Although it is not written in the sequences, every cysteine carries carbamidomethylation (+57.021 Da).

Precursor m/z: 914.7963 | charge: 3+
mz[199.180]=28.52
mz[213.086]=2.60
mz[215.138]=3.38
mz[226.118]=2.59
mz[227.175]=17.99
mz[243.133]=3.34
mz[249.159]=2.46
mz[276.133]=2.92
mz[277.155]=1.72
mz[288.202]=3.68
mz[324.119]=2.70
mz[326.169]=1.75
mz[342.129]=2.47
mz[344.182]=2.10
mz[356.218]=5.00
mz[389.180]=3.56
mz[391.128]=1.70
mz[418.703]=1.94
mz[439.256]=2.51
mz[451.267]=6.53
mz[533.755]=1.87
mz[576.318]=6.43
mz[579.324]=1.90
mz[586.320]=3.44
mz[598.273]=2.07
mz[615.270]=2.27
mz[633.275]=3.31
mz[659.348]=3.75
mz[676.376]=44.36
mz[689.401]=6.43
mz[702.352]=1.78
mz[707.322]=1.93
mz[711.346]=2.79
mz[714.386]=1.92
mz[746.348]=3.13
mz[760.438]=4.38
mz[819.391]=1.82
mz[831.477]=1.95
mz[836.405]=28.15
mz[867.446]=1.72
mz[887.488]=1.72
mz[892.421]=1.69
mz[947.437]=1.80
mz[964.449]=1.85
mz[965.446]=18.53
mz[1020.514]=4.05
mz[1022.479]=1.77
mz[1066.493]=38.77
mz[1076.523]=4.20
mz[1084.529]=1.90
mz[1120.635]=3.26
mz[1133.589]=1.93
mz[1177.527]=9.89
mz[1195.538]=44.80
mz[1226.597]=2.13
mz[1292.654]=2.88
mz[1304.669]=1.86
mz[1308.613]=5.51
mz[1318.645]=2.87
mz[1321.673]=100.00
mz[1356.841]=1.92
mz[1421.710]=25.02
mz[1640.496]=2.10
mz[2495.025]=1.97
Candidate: not identified

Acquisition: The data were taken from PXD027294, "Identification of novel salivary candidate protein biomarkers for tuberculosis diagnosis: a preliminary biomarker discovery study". The sample comes from Homo sapiens. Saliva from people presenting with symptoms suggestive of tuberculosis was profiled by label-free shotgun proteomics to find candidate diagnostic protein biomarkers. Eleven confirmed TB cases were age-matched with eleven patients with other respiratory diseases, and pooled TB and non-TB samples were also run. Recorded for this sample: material: saliva. Proteins were digested with trypsin. Instrument = Q Exactive; fragmentation = HCD.